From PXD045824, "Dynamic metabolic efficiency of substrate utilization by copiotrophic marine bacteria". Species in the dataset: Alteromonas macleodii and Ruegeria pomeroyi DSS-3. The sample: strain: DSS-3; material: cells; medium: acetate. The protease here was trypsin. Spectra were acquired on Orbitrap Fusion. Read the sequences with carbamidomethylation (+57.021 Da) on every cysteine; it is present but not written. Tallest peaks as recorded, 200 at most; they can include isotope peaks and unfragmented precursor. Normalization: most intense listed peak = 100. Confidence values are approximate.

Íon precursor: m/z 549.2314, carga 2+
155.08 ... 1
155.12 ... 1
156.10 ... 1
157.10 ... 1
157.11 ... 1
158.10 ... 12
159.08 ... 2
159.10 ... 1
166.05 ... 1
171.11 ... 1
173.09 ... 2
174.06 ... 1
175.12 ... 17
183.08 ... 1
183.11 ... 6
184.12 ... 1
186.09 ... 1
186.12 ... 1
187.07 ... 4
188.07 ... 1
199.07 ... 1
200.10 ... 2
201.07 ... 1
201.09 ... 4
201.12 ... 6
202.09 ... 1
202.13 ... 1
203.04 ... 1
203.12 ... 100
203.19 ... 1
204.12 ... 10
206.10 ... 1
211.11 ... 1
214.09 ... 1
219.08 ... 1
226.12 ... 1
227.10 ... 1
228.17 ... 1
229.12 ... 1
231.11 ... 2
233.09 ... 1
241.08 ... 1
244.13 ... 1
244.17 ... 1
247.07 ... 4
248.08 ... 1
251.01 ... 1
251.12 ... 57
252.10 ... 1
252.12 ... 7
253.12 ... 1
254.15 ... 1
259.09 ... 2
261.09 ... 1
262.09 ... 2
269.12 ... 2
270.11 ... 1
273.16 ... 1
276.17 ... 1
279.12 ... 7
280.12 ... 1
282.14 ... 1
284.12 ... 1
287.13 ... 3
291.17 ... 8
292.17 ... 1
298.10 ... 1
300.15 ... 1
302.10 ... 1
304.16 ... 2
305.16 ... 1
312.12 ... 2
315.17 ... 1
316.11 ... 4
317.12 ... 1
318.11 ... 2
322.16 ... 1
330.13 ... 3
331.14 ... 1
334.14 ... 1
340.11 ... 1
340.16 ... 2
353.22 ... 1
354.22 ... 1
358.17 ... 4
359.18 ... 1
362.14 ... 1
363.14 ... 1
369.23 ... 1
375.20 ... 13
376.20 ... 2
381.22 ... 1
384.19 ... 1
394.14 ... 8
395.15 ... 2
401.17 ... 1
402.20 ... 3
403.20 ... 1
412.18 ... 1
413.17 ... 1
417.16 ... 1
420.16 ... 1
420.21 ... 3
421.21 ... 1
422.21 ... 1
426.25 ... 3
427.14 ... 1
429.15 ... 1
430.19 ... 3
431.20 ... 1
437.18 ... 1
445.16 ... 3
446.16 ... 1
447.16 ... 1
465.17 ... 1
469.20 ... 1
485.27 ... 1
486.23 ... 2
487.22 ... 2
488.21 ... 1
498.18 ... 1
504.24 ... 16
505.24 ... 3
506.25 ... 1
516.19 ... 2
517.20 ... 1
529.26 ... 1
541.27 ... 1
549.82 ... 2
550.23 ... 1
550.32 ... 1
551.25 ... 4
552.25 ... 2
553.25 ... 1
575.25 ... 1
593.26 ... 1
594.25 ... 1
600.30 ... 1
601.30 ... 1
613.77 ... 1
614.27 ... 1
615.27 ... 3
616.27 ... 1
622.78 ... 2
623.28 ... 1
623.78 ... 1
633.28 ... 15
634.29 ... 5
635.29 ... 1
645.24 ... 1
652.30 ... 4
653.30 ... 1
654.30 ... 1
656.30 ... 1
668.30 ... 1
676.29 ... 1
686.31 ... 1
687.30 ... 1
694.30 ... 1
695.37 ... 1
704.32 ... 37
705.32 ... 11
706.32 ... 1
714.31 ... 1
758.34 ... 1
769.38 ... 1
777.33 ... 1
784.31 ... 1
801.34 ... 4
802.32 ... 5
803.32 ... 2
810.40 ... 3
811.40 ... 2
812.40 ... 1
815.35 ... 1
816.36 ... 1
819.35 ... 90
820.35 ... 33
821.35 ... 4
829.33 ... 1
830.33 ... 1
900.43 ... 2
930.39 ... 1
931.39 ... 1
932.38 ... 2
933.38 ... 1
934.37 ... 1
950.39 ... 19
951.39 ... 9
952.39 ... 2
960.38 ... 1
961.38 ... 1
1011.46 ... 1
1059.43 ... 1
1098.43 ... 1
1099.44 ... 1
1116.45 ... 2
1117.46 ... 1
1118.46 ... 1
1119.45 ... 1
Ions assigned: 175.12 [y(1)], 304.16 [y(2)], 375.20 [y(3)], 504.24 [y(4)], 633.28 [y(5)], 704.32 [y(6)], 819.35 [y(7)], 950.39 [y(8)], 279.12 [b(2)], 394.14 [b(3)], 157.11 [y(1)-H2O], 287.13 [y(2)-NH3], 358.17 [y(3)-NH3], 486.23 [y(4)-H2O], 487.22 [y(4)-NH3], 615.27 [y(5)-H2O], 686.31 [y(6)-H2O], 687.30 [y(6)-NH3], 801.34 [y(7)-H2O], 802.32 [y(7)-NH3], 401.17 [y(7)-H2O^2], 932.38 [y(8)-H2O], 251.12 [a(2)], 159.08 [int(DA-CO)], 173.09 [int(AE-CO)], 183.08 [int(AE-H2O)], 187.07 [int(DA)], 201.09 [int(AE)], 219.08 [int(MD-CO)], 241.08 [int(EE-H2O)], 247.07 [int(MD)], 259.09 [int(EE)], 298.10 [int(DAE-H2O)], 312.12 [int(AEE-H2O)], 316.11 [int(DAE)], 318.11 [int(MDA)], 330.13 [int(AEE)], 445.16 [int(DAEE)], 447.16 [int(MDAE)], 188.07 [int(DA) M+1], 202.09 [int(AE) M+1], 248.08 [int(MD) M+1], 252.12 [a(2) M+1], 280.12 [b(2) M+1], 305.16 [y(2) M+1], 317.12 [int(DAE) M+1], 359.18 [y(3)-NH3 M+1], 376.20 [y(3) M+1], 395.15 [b(3) M+1], 446.16 [int(DAEE) M+1], 505.24 [y(4) M+1], 506.25 [y(4) M+2], 634.29 [y(5) M+1], 635.29 [y(5) M+2], 705.32 [y(6) M+1], 706.32 [y(6) M+2], 803.32 [y(7)-NH3 M+1], 820.35 [y(7) M+1], 821.35 [y(7) M+2], 933.38 [y(8)-H2O M+1], 951.39 [y(8) M+1], 952.39 [y(8) M+2]
Ranking: {"FMDAEEAER": "firm, 99%"}
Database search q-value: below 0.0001
Protein: enoyl-CoA hydratase (SPO0147, Q5LWT8)
Location: 165-173
Protein's organism: Ruegeria pomeroyi
Residues whose order the peaks leave open: none
Probably co-isolated: EVAVKGEDYTMESGK [z=3] - 229.12 [b(2)], 291.17 [y(3)], 300.15 [b(3)], 420.21 [y(4)], 551.25 [y(5)], 652.30 [y(6)], 815.35 [y(7)], 930.39 [y(8)], 1059.43 [y(9)], 1116.45 [y(10)]